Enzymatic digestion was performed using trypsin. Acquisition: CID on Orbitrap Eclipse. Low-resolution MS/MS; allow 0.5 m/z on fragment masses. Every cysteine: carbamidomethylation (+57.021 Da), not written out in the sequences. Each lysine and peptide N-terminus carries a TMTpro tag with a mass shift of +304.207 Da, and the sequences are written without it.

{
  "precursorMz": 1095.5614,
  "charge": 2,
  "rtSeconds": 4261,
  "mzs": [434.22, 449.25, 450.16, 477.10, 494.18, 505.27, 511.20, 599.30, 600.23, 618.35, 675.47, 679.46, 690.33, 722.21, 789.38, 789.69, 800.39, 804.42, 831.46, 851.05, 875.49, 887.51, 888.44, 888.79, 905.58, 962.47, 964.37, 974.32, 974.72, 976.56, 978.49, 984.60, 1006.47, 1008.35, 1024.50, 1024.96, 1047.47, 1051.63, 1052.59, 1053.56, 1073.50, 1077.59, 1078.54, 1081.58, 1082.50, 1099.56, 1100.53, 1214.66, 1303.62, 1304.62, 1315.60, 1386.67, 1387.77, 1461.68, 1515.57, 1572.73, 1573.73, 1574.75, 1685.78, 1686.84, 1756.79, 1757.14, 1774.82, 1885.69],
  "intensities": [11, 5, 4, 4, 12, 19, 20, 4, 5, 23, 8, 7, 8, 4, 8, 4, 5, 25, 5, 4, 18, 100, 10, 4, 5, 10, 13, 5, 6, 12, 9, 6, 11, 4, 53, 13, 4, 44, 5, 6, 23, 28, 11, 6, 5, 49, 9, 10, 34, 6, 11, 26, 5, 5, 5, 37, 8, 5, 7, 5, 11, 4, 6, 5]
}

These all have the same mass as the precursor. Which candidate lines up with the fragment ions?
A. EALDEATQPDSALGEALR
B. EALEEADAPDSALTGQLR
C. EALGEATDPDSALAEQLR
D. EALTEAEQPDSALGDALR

(C)
Series b and y, matched ions: 7 for A, 8 for B, 21 for C and 6 for D.

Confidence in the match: 0.99
Peaks accounted for: b1 at 434.22 | b2 at 505.27 | y5-NH3 at 599.30 | b3-H2O at 600.23 | b3 at 618.35 | b4 at 675.47 | y7 at 800.39 | b5 at 804.42 | b6 at 875.49 | y8 at 887.51 | y8 M+1 at 888.44 | b7 at 976.56 | y9-H2O at 984.60 | b8-H2O at 1073.50 | y10-H2O at 1081.58 | y10 at 1099.56 | y10 M+1 at 1100.53 | y11 at 1214.66 | b10 at 1303.62 | b10 M+1 at 1304.62 | y12 at 1315.60 | y13 at 1386.67 | y13 M+1 at 1387.77 | b12 at 1461.68 | y14 at 1515.57 | y15 at 1572.73 | y15 M+1 at 1573.73 | b13 at 1574.75 | y16 at 1685.78 | y16 M+1 at 1686.84 | y17 or b15-H2O at 1756.79 | b15 at 1774.82